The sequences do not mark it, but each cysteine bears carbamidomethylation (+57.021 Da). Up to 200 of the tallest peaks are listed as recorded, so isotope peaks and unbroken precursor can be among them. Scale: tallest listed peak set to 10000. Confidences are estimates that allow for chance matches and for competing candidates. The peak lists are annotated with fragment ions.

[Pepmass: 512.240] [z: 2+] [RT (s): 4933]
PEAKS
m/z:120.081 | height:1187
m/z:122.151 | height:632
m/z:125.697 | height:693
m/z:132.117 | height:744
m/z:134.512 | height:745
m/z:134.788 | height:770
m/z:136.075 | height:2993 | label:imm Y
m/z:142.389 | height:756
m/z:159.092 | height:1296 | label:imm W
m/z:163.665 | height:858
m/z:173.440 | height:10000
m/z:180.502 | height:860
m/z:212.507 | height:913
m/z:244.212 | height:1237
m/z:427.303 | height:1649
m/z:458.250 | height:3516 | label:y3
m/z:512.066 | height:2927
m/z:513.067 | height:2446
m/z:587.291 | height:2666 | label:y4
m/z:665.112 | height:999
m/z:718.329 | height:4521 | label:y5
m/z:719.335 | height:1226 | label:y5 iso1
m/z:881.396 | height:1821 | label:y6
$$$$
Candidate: AAYMEPWR, probability 99%
Chemical formula: C47H66N12O12S | Matched intensity: 40% | Bonds covered: 4 of 7 | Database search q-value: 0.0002 | Measured neutral mass: 1022.465 Da

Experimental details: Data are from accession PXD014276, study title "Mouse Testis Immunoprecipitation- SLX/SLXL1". The sample was obtained from Mus musculus. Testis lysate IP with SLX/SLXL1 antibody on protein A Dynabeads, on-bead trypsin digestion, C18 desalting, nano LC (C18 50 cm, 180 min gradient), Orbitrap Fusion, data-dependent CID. Conditions of this sample: material: testis lysate; treatment: SLX/SLXL1 antibody immunoprecipitation. Enzyme: trypsin. MS2 fragmentation method: HCD.